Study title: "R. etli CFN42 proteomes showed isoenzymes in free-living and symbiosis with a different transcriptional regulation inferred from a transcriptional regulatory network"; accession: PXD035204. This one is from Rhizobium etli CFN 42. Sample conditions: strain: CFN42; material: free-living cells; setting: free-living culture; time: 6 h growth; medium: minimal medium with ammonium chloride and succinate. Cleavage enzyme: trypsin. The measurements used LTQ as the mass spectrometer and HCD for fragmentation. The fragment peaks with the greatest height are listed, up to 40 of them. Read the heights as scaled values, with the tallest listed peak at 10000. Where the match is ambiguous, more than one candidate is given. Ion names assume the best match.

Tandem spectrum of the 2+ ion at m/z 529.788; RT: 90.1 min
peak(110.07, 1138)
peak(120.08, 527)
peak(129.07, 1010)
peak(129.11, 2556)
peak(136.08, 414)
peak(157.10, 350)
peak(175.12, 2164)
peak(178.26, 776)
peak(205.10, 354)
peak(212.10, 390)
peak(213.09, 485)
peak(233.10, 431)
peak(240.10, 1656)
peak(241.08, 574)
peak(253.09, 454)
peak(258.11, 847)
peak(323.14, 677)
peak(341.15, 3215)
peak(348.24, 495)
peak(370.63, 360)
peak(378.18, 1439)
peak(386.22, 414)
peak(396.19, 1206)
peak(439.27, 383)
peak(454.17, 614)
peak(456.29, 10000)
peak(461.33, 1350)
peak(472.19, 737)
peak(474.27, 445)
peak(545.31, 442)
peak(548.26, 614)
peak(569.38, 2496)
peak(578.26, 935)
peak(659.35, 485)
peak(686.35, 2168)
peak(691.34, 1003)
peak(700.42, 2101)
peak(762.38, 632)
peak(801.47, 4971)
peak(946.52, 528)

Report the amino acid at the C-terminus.
Arginine, symbol R.

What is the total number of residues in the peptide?
The peptide is 9 residues long.

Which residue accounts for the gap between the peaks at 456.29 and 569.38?
The distance between the peaks is 113.09, which fits the residue mass of leucine or isoleucine (L/I), 113.08.

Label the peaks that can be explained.
175.12 = y1, 205.10 = internal-TM-CO, 233.10 = internal-TM, 240.10 = b2-H2O, 241.08 = b2-NH3, 258.11 = b2, 341.15 = b3-H2O, 439.27 = y4-NH3, 456.29 = y4, 472.19 = b4-H2O, 569.38 = y5, 700.42 = y6, 801.47 = y7

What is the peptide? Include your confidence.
{"EQTMIPLAR": "almost certain, 99%"}